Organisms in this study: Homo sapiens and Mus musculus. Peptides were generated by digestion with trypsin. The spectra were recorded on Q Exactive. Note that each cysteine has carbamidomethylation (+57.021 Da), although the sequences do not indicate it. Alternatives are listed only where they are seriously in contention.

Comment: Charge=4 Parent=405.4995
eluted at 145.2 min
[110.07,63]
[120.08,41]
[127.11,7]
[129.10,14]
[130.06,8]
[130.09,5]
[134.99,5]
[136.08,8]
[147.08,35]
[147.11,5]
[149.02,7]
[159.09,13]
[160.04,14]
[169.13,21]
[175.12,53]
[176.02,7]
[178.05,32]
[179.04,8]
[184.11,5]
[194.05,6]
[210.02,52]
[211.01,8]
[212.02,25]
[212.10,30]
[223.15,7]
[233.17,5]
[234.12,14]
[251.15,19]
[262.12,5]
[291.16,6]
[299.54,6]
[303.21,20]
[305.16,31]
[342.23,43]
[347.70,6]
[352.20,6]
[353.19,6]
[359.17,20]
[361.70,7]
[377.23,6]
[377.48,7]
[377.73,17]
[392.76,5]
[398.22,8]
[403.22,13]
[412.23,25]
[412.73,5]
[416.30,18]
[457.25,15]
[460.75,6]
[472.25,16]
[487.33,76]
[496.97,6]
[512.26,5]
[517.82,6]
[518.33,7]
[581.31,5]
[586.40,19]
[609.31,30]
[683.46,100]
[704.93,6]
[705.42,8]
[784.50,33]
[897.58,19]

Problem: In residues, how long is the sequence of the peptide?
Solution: It has 14 residues.

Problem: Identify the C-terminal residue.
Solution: Arginine [R].

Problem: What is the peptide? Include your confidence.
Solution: IPNFLHLTPVAIKR
Certainty: 99%

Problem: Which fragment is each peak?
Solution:
immonium H 110.07
immonium F 120.08
y1 175.12
int. PN-CO 184.11
int. PN 212.10
int. LH-CO 223.15
int. NF-CO 234.12
int. LH 251.15
int. NF 262.12
y2 303.21
y6²⁺ 342.23
int. HLT 352.20
b6-NH3²⁺ 353.19
int. PNF 359.17
b6²⁺ 361.70
y13⁴⁺ 377.23
y13⁴⁺+i 377.48
y7²⁺ 392.76
int. FLH 398.22
y3 416.30
b4 472.25
y4 487.33
int. NFLH 512.26
y9²⁺ 517.82
y9²⁺+i 518.33
y5 586.40
int. PNFLH 609.31
y6 683.46
y12²⁺ 704.93
y7 784.50
y8 897.58